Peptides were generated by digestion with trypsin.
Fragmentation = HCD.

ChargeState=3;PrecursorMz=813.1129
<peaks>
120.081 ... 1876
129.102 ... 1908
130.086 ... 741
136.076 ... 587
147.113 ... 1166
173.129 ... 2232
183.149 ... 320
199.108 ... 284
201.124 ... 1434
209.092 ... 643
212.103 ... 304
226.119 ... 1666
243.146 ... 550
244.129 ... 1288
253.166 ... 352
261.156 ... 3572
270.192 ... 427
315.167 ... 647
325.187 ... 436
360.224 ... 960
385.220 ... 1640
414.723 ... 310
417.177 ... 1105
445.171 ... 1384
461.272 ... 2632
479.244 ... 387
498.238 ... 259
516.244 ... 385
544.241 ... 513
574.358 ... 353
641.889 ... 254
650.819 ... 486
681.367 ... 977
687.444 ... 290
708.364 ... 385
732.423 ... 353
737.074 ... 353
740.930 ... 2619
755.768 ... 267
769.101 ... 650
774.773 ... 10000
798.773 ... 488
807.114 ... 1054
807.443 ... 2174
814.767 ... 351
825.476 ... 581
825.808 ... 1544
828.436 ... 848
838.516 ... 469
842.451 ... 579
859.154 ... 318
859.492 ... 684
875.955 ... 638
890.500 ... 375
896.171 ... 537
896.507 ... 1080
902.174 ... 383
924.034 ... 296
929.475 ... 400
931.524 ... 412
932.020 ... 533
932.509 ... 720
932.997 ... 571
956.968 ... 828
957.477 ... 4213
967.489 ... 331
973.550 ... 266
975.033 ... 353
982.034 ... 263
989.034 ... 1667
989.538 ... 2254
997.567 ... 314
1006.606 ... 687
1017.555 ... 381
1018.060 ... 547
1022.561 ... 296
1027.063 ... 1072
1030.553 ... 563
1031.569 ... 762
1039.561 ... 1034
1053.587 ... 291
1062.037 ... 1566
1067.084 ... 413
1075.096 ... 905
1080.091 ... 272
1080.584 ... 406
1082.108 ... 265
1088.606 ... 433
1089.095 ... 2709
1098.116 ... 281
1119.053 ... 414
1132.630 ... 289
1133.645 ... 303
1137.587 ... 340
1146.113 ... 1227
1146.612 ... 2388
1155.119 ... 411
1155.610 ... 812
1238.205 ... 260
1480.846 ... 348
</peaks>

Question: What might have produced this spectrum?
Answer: {"DIRPGAAFEPTYIYRLLTVNK": 0.99}

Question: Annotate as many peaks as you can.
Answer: 120.081 = imm. F | 129.102 = y1-H2O+ | 130.086 = y1-NH3+ | 136.076 = imm. Y | 147.113 = y1+ | 199.108 = PT internal | 201.124 = a2+ | 226.119 = PGA internal | 243.146 = y2-H2O+ | 244.129 = y2-NH3+ | 261.156 = y2+ | 270.192 = IR internal | 315.167 = TVN internal | 360.224 = y3+ | 385.220 = b3+ | 414.723 = b8++ | 461.272 = y4+ | 479.244 = b9++ | 574.358 = y5+ | 650.819 = b12-H2O++ | 681.367 = b7+ | 687.444 = y6+ | 732.423 = y12-NH3++ | 737.074 = y19+++ | 740.930 = y12++ | 774.773 = y20+++ | 807.114 = precursor-H2O+++ | 807.443 = precursor-NH3+++ | 828.436 = b8+ | 875.955 = b15++ | 957.477 = b9+ | 989.034 = b17++ | 989.538 = b17++ 13C | 1006.606 = y8+ | 1018.060 = y18-H2O++ | 1027.063 = y18++ | 1030.553 = b18-H2O++ | 1039.561 = b18++ | 1080.091 = b19-H2O++ | 1080.584 = b19-NH3++ | 1089.095 = b19++ | 1146.113 = b20++ | 1146.612 = b20++ 13C | 1480.846 = y12+